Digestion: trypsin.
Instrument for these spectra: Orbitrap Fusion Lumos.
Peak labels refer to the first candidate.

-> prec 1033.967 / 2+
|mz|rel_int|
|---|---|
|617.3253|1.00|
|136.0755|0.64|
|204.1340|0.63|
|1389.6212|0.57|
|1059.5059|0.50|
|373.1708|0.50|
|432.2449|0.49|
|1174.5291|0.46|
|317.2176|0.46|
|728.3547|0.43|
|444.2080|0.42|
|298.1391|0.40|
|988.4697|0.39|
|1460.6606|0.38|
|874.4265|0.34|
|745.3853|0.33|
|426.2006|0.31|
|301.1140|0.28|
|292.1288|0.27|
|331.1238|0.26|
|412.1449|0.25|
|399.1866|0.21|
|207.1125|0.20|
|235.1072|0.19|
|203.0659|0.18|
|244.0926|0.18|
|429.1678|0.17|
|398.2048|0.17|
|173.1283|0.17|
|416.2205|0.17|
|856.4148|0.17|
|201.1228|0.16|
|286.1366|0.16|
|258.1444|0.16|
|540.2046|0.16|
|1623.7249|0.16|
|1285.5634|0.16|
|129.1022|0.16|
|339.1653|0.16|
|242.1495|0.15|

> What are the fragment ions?
y1-H2O: 129.1022
imm Y: 136.0755
int SL-CO: 173.1283
int SL: 201.1228
b2: 203.0659
y2: 204.1340
int AY-CO: 207.1125
int AY: 235.1072
int LGA: 242.1495
int QD: 244.0926
int SLG: 258.1444
int GAY: 292.1288
b3-H2O: 298.1391
int DAN: 301.1140
y3: 317.2176
int SQD: 331.1238
b4: 373.1708
b5-H2O: 426.2006
y4: 432.2449
b5: 444.2080
y6: 617.3253
y7-NH3: 728.3547
y7: 745.3853
y8-H2O: 856.4148
y8: 874.4265
y9: 988.4697
y10: 1059.5059
y11: 1174.5291
y12-NH3: 1285.5634
y13: 1389.6212
y14: 1460.6606
y15: 1623.7249

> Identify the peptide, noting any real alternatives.
DSLGAYASQDANEQGQDLGK
Probability: 99%
Alternatives: none

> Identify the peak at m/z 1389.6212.
The ion observed at m/z 1389.6212 is y13. It represents the last 13 residues (SQDANEQGQDLGK), charge 1+.